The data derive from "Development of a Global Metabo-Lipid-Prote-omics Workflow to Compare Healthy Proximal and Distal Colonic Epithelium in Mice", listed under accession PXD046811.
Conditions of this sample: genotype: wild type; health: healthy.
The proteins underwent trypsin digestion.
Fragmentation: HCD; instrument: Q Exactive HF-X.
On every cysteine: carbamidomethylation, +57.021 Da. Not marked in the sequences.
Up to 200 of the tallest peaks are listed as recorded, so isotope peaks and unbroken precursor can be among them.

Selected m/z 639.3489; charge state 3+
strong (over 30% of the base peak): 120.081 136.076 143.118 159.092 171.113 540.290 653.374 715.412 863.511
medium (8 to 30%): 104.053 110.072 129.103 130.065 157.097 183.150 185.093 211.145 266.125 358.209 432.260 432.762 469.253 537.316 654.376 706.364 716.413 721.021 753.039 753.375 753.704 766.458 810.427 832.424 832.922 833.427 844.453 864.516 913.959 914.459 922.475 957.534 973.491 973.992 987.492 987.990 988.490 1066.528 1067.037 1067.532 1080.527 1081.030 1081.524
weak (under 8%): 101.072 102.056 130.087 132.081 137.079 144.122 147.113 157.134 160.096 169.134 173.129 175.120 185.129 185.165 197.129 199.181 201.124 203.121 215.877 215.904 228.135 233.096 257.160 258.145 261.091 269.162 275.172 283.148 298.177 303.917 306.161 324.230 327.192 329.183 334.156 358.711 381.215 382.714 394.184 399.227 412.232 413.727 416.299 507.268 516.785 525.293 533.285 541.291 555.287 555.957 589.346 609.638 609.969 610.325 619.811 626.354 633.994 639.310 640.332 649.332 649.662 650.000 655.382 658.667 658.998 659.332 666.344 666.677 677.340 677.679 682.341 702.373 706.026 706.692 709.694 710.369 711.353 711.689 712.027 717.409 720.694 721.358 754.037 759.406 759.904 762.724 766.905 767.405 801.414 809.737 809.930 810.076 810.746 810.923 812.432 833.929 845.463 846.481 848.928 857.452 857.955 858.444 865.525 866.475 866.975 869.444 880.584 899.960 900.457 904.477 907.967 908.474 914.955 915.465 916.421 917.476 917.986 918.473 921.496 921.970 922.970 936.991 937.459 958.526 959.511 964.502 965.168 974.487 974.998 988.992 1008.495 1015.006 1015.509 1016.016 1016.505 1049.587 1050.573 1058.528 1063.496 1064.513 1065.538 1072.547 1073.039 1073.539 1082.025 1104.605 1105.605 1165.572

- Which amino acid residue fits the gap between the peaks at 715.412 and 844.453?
  The spacing of 129.041 matches glutamate (E), whose residue mass is 129.043.

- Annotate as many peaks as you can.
  175.120: y1, 416.299: y3, 715.412: y6, 358.209: y6 2+, 844.453: y7, 957.534: y8, 1104.605: y9, 759.406: y12 2+, 809.930: y13 2+, 866.475: y14 2+, 185.093: b2, 298.177: b3, 399.227: b4, 626.354: b6, 812.432: b7, 257.160: y4-H2O 2+, 413.727: y7-H2O 2+, 801.414: y13-NH3 2+, 381.215: b4-H2O, 157.097: a2, 329.183: TVQ internal, 101.072: imm(Q), 102.056: imm(E), 120.081: imm(F), 159.092: imm(W), 160.096: imm(W) M+1, 358.711: y6 2+ M+1, 716.413: y6 M+1, 759.904: y12 2+ M+1, 810.427: y13 2+ M+1, 810.923: y13 2+ M+2, 845.463: y7 M+1, 866.975: y14 2+ M+1, 1105.605: y9 M+1

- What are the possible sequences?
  {"SPITVQWFLEPSDKIR": "99%"}
Further peaks fit a co-eluting peptide: AVMEALREEGFPIRPHYFWPLLAGHQK, 5+, precursor 639.34. Ions: 147.113: y1, 171.113: b2, 275.172: y2, 412.232: y3, 469.253: y4, 540.290: y5, 653.374: y6, 766.458: y7, 863.511: y8, 900.457: b8, 1049.587: y9